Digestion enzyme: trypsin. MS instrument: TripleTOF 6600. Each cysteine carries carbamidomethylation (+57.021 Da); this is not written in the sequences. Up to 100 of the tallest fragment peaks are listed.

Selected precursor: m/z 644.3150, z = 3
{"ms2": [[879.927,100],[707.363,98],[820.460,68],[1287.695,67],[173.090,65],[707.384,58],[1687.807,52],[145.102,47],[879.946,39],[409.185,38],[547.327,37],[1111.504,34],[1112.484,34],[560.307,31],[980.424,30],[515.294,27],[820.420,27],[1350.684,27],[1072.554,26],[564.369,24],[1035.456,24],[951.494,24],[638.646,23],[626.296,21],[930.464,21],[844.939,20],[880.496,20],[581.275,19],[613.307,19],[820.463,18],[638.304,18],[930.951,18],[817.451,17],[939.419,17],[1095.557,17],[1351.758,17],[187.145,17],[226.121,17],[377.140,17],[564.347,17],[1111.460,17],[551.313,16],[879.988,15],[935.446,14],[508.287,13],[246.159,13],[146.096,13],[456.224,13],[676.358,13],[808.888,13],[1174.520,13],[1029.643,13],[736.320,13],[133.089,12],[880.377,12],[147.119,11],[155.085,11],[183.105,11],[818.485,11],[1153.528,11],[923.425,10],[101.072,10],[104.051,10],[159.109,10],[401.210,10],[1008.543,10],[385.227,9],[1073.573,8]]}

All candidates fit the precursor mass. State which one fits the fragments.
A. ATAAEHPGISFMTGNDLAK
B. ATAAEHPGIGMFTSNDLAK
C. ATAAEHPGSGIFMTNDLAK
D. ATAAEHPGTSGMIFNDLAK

D fits best.

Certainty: almost certain
Labelled peaks:
  560.31 y5
  707.36 y6 +F
  820.46 y7 +I
  951.49 y8 +M
  1095.56 y10 +SG
  1350.68 y13 +PGT
  808.89 y15^2+ +EH
  1687.81 y16 +A
  879.93 y17^2+ +A
  930.46 y18^2+ +T
  173.09 b2 +AT
  581.28 b6
  923.43 b10
  980.42 b11 +G
  1111.50 b12 +M
  226.12 b3-H2O
  638.30 parent-H2O^3+
  638.65 parent-NH3^3+
  409.19 int AAEH
  104.05 imm M